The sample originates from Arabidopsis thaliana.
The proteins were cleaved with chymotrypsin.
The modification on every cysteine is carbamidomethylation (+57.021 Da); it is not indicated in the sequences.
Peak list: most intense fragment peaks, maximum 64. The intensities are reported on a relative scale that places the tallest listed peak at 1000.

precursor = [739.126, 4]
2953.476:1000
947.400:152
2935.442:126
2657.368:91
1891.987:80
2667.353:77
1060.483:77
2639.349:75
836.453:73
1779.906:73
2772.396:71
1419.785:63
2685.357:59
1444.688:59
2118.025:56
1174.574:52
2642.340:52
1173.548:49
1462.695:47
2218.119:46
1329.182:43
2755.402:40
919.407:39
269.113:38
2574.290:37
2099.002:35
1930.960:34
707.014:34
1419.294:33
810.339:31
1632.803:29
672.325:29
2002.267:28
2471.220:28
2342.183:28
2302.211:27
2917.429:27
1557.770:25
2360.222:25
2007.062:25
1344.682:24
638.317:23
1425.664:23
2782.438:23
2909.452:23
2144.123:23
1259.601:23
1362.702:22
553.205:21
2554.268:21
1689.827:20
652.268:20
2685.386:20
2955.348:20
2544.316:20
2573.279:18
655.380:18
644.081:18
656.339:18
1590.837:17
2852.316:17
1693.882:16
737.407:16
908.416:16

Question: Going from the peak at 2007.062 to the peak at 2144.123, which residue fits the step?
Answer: Measured gap 137.061 versus residue mass 137.059: a match to histidine (H).

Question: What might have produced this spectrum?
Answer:
#1 DGHDQVTGHIISTTIGGKNGEPKQTISY: very high

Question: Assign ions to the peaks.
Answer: 2953.48 precursor, 947.40 b9, 2657.37 a26, 2667.35 b26-H2O, 1060.48 b10, 836.45 y7, 2772.40 b27, 2685.36 b26, 1444.69 b14-H2O, 2118.03 b21, 1462.70 b14, 919.41 a9, 269.11 y2, 810.34 b8, 1632.80 b16, 672.33 b13-H2O 2+, 2471.22 b24, 2302.21 y22, 1557.77 b15-H2O, 2007.06 y19, 2144.12 y20, 553.21 b5, 2554.27 b25-H2O, 1689.83 b17, 652.27 b6, 655.38 int. PKQTIS, 1693.88 y16

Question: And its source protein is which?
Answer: Shaggy-related protein kinase eta (ASK7, Q39011), residues 13 to 40; it is shared, with other genes numbering 3.

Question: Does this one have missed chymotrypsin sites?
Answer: There are none.

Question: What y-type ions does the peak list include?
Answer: y2, y7, y16, y19, y20 and y22.

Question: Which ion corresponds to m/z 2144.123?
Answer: The peak at m/z 2144.123 comes from y20, that is, the last 20 residues (HIISTTIGGKNGEPKQTISY), charge 1+.